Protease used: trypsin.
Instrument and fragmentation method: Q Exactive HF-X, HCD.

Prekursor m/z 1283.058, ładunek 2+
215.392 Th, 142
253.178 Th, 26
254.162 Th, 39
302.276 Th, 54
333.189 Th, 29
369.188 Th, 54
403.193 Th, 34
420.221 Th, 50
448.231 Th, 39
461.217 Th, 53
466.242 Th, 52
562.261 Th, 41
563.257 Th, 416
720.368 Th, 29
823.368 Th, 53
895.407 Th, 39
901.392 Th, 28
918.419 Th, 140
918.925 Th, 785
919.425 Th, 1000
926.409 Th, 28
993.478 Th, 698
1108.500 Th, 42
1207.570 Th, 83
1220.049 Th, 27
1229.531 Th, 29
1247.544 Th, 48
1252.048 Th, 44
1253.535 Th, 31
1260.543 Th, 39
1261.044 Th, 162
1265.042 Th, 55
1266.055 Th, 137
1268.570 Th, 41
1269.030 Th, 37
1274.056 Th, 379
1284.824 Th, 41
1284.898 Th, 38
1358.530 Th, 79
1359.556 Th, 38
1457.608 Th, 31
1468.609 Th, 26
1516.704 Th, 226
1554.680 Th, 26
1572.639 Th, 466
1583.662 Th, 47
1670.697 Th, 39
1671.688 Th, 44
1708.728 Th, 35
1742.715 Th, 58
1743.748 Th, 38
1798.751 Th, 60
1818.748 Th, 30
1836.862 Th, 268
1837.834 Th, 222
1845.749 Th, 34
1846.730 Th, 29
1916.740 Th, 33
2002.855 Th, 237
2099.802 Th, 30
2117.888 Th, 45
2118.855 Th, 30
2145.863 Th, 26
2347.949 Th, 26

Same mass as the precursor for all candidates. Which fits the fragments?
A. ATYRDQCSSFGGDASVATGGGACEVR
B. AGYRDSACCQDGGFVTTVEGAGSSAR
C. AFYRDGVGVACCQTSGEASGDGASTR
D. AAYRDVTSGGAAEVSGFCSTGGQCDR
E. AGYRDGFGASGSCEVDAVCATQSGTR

E, which is AGYRDGFGASGSCEVDAVCATQSGTR. In terms of matched b and y ions, the counts are 1 for A, 8 for B, 1 for C, 1 for D and 22 for E.

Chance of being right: 0.99
What each peak is: 993.478 [y10]; 1572.639 [b16]; 563.257 [b5]; 1274.056 [p-H2O++]; 2002.855 [y21]; 1207.570 [y12]; 1358.530 [b14]; 1798.751 [y19]; 1742.715 [b18]; 823.368 [y8]; 420.221 [y4]; 1247.544 [y25++]; 1583.662 [y16]; 2117.888 [y22]; 1671.688 [y17 13C]; 1108.500 [y11]; 1670.697 [y17]; 448.231 [b4]; 895.407 [b9]; 1845.749 [b19]; 403.193 [y4-NH3]; 1457.608 [b15]; 333.189 [y3]; 720.368 [y7]; 2145.863 [b22]